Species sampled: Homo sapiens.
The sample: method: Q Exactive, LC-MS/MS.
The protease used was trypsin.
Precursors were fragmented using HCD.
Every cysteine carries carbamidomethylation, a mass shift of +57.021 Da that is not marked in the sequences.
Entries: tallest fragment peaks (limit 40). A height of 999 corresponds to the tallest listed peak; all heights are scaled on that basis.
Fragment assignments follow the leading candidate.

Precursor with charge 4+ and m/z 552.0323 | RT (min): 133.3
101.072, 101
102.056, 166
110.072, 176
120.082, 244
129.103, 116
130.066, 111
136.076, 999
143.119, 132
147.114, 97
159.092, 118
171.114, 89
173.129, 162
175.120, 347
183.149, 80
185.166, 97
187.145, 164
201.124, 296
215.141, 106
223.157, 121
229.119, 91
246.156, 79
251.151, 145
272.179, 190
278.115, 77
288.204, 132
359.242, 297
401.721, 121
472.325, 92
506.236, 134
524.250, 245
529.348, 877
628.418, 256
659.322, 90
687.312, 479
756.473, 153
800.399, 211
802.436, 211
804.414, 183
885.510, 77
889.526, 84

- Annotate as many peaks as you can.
  175.120 y1 +R
288.204 y2 +I
359.242 y3 +A
472.325 y4 +L
529.348 y5 +G
628.418 y6 +V
756.473 y7 +Q
885.510 y8 +E
251.151 b2 +HI
524.250 b5 +DSA
687.312 b6 +Y
800.399 b7 +L
506.236 b5-H2O
223.157 a2
659.322 a6
143.119 internal GL-CO
171.114 internal GL
201.124 internal ID-CO
229.119 internal ID
278.115 internal YN
101.072 imm(Q)
102.056 imm(E)
110.072 imm(H)
136.076 imm(Y)

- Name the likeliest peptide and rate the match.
  HIDSAYLYNNEEQVGLAIR
Confidence in the match: 99%

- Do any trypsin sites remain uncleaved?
  Missed cleavages: none.